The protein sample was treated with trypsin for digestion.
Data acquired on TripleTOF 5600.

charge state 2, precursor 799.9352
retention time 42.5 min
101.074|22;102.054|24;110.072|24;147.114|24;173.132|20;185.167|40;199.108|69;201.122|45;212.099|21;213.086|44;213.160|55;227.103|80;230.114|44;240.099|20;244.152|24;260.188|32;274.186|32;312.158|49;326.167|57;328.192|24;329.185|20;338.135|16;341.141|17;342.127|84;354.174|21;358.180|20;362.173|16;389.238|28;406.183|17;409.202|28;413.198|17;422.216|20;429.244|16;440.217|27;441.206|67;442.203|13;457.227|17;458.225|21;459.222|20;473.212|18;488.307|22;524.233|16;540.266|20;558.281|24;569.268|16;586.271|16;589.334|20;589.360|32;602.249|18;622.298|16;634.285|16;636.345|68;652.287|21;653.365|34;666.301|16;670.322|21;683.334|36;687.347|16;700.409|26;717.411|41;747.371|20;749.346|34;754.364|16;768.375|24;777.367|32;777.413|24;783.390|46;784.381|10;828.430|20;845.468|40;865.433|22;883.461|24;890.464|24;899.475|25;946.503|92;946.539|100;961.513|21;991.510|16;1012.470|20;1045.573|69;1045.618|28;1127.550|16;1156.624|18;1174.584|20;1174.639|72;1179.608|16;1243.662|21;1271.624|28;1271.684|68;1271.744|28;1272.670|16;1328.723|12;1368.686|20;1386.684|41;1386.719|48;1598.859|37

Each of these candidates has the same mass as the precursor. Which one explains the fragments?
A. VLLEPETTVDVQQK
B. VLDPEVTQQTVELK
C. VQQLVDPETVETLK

Candidate B. The b and y ions that match come to 4 for A, 14 for B and 3 for C.

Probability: 0.99
Annotation:
102.054,immonium E
147.114,y1
185.167,a2
213.160,b2
328.192,b3
342.127,int(DPE)
389.238,y3
458.225,int(EVTQ)
459.222,int(TQQT)
488.307,y4
589.360,y5
636.345,y11 2+
683.334,int(PEVTQQ)
717.411,y6
828.430,y7-NH3
845.468,y7
865.433,b8-NH3
946.503,y8
1045.573,y9
1156.624,y10-H2O
1174.639,y10
1271.684,y11
1368.686,y12-H2O
1386.719,y12
1598.859,precursor